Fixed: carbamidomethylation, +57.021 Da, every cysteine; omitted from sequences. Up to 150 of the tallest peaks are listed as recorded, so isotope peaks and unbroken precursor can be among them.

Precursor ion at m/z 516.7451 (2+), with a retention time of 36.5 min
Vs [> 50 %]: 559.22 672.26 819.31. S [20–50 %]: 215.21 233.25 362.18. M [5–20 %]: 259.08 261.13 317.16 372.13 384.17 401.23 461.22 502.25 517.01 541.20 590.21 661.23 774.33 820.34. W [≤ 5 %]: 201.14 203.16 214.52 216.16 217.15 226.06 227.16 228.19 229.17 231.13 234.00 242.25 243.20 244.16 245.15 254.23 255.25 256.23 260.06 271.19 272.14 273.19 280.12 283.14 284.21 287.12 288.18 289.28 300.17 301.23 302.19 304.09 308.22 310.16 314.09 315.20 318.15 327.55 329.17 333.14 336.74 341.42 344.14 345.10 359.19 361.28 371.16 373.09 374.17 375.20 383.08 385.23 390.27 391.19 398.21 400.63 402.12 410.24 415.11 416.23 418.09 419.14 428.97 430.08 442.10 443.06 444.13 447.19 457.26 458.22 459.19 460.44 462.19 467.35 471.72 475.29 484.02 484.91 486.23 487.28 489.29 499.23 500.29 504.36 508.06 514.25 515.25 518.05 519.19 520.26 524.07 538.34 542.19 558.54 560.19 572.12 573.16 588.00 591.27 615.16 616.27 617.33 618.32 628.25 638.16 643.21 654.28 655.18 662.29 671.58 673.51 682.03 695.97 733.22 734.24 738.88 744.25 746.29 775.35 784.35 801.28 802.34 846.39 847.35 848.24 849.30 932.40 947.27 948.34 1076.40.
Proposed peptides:
#1 (-17.03)-QM(+15.99)LAEAGWK (fairly confident)
Mods: cyclisation to pyroglutamate on the N-terminus and oxidation on M2; Chemical formula: C46H69N11O14S; Cleavages seen: 4 of 8; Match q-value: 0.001; Species: Bacillus subtilis; Order taken from the database: Q1-M2, E5-A6, G7-K9
Fragment annotation:
  259.08 b2
  344.14 a3
  390.27 y3
  443.06 b4
  590.21 y5
  591.27 y5 13C
  661.23 y6
  662.29 y6 13C
  672.26 a7
  774.33 y7
  775.35 y7 13C

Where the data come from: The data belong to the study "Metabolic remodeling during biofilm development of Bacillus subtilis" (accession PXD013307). This sample is of Bacillus subtilis subsp. subtilis NCIB 3610 = ATCC 6051 = DSM 10 origin. Experimental condition: strain: NCIB 3610; material: pellicle biofilm cells; time: 28 h. For digestion, trypsin was used. Precursors were fragmented using HCD. Fragment m/z values are accurate only to about 0.5.